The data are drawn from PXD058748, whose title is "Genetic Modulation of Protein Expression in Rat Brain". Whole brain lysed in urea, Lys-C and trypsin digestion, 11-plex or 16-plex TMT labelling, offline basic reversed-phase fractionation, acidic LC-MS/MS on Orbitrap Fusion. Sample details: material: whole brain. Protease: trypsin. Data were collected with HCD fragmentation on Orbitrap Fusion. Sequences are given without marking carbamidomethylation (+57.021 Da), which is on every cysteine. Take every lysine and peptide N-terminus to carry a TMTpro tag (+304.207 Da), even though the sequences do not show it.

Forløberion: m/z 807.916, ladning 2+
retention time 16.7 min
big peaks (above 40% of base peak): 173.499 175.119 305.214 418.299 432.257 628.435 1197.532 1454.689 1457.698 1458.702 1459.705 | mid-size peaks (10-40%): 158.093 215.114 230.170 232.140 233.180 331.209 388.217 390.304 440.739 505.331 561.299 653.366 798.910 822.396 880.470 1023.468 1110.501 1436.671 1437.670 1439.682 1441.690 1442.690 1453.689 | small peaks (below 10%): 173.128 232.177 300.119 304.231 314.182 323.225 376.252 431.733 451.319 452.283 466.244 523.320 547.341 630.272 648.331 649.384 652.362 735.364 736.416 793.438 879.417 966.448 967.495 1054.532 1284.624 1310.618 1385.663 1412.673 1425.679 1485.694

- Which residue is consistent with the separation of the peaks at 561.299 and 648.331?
  For a gap of 87.032, the match is serine (S), with residue mass 87.032.

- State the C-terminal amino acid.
  Arginine, R.

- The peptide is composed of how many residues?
  Length: 14 residues.

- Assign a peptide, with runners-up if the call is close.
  {"LSSGSGSSSETVGR": "99%"}

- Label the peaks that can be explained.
  * 158.09 = y1-NH3
* 175.12 = y1
* 215.11 = y2-NH3
* 232.14 = y2
* 305.21 = whole tag
* 314.18 = y3-NH3
* 331.21 = y3
* 390.30 = a1
* 418.30 = b1
* 432.26 = y4
* 505.33 = b2
* 561.30 = y5
* 648.33 = y6
* 649.38 = b4
* 735.36 = y7
* 736.42 = b5
* 793.44 = b6
* 798.91 = precursor-H2O++
* 822.40 = y8
* 879.42 = y9
* 880.47 = b7
* 966.45 = y10
* 967.50 = b8
* 1023.47 = y11
* 1054.53 = b9
* 1110.50 = y12
* 1197.53 = y13
* 1284.62 = b11

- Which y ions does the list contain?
  y1, y2, y3, y4, y5, y6, y7, y8, y9, y10, y11, y12 and y13.